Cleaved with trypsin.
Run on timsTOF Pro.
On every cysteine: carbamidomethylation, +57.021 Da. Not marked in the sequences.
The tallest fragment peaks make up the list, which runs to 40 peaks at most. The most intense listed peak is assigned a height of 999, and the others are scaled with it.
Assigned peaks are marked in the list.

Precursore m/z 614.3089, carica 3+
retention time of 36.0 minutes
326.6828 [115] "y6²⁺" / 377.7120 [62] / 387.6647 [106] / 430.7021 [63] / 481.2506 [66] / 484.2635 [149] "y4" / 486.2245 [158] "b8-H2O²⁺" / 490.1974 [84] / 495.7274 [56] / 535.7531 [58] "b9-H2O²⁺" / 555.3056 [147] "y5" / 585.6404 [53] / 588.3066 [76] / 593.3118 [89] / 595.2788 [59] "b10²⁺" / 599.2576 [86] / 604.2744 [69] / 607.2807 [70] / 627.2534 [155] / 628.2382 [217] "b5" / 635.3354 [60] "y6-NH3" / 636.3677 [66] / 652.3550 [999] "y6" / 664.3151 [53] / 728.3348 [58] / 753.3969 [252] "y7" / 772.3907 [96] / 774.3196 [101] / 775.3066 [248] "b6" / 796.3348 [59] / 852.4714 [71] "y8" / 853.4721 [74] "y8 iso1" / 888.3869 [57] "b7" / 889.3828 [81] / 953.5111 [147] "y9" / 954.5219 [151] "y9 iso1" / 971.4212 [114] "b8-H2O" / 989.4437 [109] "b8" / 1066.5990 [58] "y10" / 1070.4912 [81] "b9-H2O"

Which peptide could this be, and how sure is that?
1. [Gln->pyro-Glu]-QTDYHFITVTPATHAR, probability 99%

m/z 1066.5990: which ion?
At m/z 1066.5990: y10, corresponding to the last 10 residues (ITVTPATHAR), charge 1+.

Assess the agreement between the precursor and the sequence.
The calculated m/z equals 614.3041; accordingly, the error equals +7.9 ppm.

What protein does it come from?
Modification methylase HemK family-like protein (B3G454), residues 19 to 34; it is shared, with other genes numbering 1.